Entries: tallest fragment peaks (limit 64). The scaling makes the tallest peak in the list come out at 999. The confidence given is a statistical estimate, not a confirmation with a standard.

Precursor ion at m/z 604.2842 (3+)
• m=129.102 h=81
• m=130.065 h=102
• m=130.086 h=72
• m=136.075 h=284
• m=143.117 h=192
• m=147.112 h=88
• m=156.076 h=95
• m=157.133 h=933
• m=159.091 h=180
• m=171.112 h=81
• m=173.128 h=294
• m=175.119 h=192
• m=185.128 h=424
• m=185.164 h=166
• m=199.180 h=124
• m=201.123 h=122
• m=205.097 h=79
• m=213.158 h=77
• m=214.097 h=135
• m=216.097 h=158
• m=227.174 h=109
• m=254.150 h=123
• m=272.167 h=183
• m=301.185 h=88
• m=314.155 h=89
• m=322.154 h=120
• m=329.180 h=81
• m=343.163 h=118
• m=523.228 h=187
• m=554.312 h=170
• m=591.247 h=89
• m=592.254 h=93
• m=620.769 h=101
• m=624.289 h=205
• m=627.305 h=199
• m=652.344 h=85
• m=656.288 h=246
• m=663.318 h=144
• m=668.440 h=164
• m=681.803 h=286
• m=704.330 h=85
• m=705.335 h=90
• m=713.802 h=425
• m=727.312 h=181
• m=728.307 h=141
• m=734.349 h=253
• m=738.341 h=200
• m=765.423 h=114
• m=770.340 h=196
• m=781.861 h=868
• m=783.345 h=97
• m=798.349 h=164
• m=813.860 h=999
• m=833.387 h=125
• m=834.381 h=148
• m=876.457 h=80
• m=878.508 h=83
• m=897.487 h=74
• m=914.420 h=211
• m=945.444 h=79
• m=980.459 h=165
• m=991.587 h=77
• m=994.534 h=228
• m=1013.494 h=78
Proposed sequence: unidentified

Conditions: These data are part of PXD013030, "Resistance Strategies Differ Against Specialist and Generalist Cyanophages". Sample details: organism: Synechococcus; treatment: cyanophage infection. Peptides were generated by digestion with trypsin. Note that the data were acquired on Q Exactive with HCD fragmentation.